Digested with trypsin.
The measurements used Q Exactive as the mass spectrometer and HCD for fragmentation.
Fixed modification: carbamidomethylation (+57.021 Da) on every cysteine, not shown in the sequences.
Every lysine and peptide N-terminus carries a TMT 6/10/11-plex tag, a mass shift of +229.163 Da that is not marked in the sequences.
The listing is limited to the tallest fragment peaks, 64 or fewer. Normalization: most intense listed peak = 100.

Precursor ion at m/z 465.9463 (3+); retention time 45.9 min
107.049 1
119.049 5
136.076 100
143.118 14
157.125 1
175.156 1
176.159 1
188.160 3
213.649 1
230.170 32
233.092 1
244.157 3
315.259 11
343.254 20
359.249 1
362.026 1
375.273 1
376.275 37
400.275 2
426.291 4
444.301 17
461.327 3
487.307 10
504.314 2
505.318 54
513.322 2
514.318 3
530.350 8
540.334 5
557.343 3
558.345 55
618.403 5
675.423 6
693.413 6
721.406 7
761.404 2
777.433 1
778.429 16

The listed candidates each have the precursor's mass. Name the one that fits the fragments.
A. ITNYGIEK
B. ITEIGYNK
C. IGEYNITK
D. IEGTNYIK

A fits best. Matches (b and y ions) = 9 for A, 3 for B, 3 for C and 2 for D.

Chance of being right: 99%
Assigned peaks:
imm Y 136.076
whole tag 230.170
y2-H2O++ 244.157
a1 315.259
b1 343.254
y1-NH3 359.249
y1 376.275
b2-H2O 426.291
b2 444.301
y2-H2O 487.307
y2 505.318
a3 530.350
b3-H2O 540.334
b3 558.345
y3 618.403
y4 675.423
a4 693.413
b4 721.406
b5-NH3 761.404
b5 778.429